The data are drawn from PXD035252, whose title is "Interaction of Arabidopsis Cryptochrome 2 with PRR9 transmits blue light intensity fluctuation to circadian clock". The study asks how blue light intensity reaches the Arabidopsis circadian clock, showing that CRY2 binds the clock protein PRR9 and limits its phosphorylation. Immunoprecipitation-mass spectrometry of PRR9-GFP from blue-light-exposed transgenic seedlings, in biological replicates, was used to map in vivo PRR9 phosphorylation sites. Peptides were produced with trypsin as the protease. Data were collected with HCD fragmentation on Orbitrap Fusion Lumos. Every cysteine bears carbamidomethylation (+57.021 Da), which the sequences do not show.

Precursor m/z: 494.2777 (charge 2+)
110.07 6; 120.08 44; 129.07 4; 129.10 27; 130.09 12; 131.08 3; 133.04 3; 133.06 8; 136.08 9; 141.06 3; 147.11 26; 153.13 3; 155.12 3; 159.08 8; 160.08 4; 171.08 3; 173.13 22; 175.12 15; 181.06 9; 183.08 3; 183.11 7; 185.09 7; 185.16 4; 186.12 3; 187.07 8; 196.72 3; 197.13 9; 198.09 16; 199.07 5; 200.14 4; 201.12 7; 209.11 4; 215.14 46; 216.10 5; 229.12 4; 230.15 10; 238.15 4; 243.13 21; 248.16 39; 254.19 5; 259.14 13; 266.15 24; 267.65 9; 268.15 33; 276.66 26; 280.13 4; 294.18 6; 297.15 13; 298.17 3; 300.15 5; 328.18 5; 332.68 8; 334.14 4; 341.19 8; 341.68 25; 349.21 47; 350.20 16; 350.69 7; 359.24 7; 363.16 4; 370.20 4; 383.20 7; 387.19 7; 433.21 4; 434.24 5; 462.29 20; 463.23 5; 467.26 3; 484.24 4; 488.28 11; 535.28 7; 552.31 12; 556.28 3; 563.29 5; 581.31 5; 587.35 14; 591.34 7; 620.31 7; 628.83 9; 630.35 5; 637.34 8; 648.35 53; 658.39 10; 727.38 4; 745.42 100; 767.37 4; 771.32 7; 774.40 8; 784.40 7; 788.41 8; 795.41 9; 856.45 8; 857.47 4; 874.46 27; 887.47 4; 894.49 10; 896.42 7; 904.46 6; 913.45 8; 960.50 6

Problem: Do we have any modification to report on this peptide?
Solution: No, there is none to report.

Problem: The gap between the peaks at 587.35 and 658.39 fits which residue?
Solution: Gap 71.04: alanine (A), residue mass 71.04.

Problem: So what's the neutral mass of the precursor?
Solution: The calculation (m/z − 1.00728) × 2 returns 986.541 Da.

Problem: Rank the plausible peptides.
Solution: IESAVEIAR
Conf.: near certain
Next best: -

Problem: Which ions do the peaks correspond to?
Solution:
| m/z | ion |
|---|---|
| 175.12 | y1 +R |
| 359.24 | y3 +IA |
| 488.28 | y4 +E |
| 587.35 | y5 +V |
| 294.18 | y5^2 |
| 658.39 | y6 +A |
| 745.42 | y7 +S |
| 874.46 | y8 +E |
| 243.13 | b2 +IE |
| 856.45 | y8-H2O |
| 383.20 | b4-H2O |
| 215.14 | a2 |
| 300.15 | int AVE |

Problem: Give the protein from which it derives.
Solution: mRNA guanylyltransferase (At3g09100, F4IYM6), residues 34 to 42; it is shared, with other genes numbering 2.

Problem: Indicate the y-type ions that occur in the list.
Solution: y1, y3, y4, y5, y6, y7 and y8.